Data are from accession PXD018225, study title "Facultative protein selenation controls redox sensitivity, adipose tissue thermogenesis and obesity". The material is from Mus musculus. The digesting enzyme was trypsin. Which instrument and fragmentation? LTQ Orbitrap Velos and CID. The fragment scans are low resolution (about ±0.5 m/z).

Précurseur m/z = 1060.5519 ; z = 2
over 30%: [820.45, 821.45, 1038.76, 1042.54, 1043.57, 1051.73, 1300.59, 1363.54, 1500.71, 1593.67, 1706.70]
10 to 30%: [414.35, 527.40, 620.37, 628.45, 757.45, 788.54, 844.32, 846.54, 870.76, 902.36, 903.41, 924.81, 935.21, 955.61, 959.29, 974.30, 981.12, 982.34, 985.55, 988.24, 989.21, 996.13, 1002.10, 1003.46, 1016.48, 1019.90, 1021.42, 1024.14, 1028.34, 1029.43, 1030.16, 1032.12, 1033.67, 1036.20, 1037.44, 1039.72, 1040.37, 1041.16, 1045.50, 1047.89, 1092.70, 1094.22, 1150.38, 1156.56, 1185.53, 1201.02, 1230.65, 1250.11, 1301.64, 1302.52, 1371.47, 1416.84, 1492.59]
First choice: (+229.16)-ALLTEC(+125.05)TVDAEAFNLR, 99%
Modified residues: a TMT 6/10/11-plex tag on the N-terminus and N-ethylmaleimide on C6
Mass error: +3.3 ppm
Backbone bonds with an ion: 8 of 15
From protein: Rabankyrin-5 (Ankfy1, Q810B6)
Residues: 990-1005
Species: Mus musculus
Measured neutral mass: 2119.089 Da
Explained peaks: 414.35 b2; 527.40 b3; 620.37 y5; 628.45 b4; 757.45 b5; 820.45 y7; 821.45 y7+i; 985.55 b6; 1016.48 y9-18; 1051.73 precursor-18^2; 1185.53 b8; 1300.59 b9; 1301.64 b9+i; 1363.54 y11; 1492.59 y12; 1500.71 b11; 1593.67 y13; 1706.70 y14